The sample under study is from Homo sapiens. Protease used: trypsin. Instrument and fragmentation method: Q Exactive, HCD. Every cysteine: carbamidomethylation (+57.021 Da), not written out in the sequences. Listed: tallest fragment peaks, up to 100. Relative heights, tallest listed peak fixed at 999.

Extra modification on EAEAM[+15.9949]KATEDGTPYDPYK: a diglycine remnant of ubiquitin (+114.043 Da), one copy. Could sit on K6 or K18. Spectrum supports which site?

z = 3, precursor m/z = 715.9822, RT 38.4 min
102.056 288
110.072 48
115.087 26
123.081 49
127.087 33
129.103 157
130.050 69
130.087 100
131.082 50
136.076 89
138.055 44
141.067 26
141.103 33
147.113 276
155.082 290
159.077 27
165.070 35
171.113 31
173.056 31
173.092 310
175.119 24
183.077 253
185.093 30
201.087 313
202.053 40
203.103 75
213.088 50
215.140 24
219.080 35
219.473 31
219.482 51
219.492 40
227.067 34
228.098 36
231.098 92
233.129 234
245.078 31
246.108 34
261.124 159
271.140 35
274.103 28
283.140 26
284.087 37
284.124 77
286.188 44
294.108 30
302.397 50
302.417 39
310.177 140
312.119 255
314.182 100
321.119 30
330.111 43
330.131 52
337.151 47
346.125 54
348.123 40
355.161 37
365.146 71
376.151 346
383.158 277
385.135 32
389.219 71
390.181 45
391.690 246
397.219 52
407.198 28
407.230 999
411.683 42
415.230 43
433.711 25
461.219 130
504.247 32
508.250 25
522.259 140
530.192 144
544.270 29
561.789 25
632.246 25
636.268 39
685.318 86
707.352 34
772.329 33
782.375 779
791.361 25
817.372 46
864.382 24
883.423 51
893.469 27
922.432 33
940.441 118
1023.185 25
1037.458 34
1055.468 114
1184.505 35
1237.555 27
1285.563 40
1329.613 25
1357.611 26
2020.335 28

Site assignment: K6 (EAEAM[+15.9949]K[+114.0429]ATEDGTPYDPYK). For y1 at 147.113, y3 at 407.230 and y6 at 782.375, K6 gives a match and placement on K18 gives none.

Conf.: confident
Peak assignments:
- y1, 147.113
- y2, 310.177
- y3, 407.230
- y4, 522.259
- y5, 685.318
- y6, 782.375
- y6^2, 391.690
- y7, 883.423
- y8, 940.441
- y9, 1055.468
- y10, 1184.505
- y11, 1285.563
- b2, 201.087
- b3, 330.131
- y1-H2O, 129.103
- y1-NH3, 130.087
- y3-H2O, 389.219
- y4-H2O, 504.247
- y8-H2O, 922.432
- y9-H2O, 1037.458
- y13-NH3^2, 791.361
- y14-H2O^2, 864.382
- b2-H2O, 183.077
- b3-H2O, 312.119
- b4-H2O, 383.158
- b5-H2O, 530.192
- b6-H2O, 772.329
- a1, 102.056
- a2, 173.092
- internal GT-CO, 131.082
- internal GT-H2O, 141.067
- internal GT, 159.077
- internal DG, 173.056
- internal DP-CO, 185.093
- internal TE-CO, 203.103
- internal DP, 213.088
- internal AM[+15.9949], 219.080
- internal ED-H2O, 227.067
- internal TE, 231.098
- internal PY-CO, 233.129
- internal ED, 245.078
- internal PY, 261.124
- internal DGT, 274.103
- internal K[+114.0429]A-CO, 286.188
- internal K[+114.0429]A, 314.182
- internal EAM[+15.9949]-H2O, 330.111
- internal TED, 346.125
- internal EAM[+15.9949], 348.123
- internal PYD, 376.151
- internal M[+15.9949]K[+114.0429], 390.181
- internal K[+114.0429]AT-H2O, 397.219
- internal K[+114.0429]AT, 415.230
- internal AM[+15.9949]K[+114.0429], 461.219
- internal K[+114.0429]ATE, 544.270
- internal PYDPY, 636.268
- imm. Y, 136.076